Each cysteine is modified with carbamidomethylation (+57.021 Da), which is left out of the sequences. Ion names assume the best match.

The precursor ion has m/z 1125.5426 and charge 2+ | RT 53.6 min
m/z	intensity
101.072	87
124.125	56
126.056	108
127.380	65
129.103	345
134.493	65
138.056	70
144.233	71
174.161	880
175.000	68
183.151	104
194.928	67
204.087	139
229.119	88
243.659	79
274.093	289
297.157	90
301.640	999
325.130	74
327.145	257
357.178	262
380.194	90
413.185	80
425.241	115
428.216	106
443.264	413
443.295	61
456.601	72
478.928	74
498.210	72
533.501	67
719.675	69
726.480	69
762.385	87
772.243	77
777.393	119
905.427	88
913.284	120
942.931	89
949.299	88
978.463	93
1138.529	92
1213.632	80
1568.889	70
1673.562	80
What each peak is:
| m/z | ion |
|---|---|
| 443.264 | y4 |
| 762.385 | y7 |
| 1138.529 | y10 |
| 229.119 | b2 |
| 357.178 | b3 |
| 428.216 | b4 |
| 129.103 | y1-H2O |
| 101.072 | immonium Q |
Suggested sequence: VEQAPIVDIM[Oxidation]FNDFGDPAQK - 90%
PTMs: oxidation on M10
Molecular formula: C100H152N24O33S
Precursor mass error: +1.4 ppm
Matched intensity: 22%
Cleavages seen: 6 of 19
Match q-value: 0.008

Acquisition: The sample is from Xenopus laevis. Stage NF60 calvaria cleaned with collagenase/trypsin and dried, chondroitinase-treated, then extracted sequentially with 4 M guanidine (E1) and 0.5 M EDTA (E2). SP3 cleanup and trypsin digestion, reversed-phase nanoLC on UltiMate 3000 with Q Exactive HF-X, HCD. The sample: material: calvaria bone (frontoparietal); time: stage NF60 (metamorphic tadpole). For digestion, trypsin was used. Setup: Q Exactive HF-X, HCD.